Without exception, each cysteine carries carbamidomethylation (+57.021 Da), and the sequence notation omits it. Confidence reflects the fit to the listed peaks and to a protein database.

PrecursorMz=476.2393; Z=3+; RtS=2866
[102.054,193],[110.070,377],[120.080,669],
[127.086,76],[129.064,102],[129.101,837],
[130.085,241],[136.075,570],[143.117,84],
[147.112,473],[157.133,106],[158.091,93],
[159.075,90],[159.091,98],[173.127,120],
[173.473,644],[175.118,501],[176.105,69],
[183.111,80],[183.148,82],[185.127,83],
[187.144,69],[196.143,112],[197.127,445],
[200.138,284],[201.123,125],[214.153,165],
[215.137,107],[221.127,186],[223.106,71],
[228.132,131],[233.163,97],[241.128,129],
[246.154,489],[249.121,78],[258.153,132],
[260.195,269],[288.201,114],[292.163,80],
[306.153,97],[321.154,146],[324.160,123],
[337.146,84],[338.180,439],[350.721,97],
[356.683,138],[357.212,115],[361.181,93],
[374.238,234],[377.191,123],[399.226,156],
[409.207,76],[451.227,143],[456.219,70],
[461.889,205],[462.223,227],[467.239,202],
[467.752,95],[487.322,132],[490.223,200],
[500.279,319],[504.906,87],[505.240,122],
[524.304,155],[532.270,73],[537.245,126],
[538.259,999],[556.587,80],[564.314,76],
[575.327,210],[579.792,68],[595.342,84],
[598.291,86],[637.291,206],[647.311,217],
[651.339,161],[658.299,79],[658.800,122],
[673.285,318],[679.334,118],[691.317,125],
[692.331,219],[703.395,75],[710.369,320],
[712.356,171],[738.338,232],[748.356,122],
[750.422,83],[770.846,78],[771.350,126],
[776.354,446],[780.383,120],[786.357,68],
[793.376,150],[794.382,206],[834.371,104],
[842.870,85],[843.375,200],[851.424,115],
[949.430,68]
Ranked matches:
- TRLEM(+15.99)EIAEYR | 99%
Modifications: oxidation on M5
Precursor error: +2.7 ppm
Matched intensity: 26%
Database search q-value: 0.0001
Peak annotations:
mz,ion
102.054,imm E
136.075,imm Y
158.091,y1-NH3+
175.118,y1+
241.128,b2-NH3+
258.153,b2+
321.154,y2-NH3+
324.160,b5++
338.180,y2+
500.279,b4+
538.259,y4+
647.311,b5+
651.339,y5+
712.356,b6-CH4SO+
748.356,a6+
776.354,b6+
780.383,y6+
Probably mixed in: VPAHAVITFEDAR, 3+, precursor 475.92. Ions: b2+ 197.127, y2+ 246.154, y3+ 361.181, y4+ 490.223, b6+ 575.327, y5+ 637.291, y6+ 738.338, y7+ 851.424

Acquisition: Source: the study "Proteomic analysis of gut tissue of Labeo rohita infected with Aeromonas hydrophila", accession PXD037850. Species of origin: Labeo rohita. Proteomic comparison of intestine tissue of Labeo rohita (rohu) infected with Aeromonas hydrophila versus PBS-injected controls, sampled 48 hours after challenge. Label-free discovery proteomics on four pooled samples per group, with targeted SRM validation. Protease for the digest: trypsin. Tandem mass spectra were obtained on Orbitrap Fusion by means of HCD fragmentation.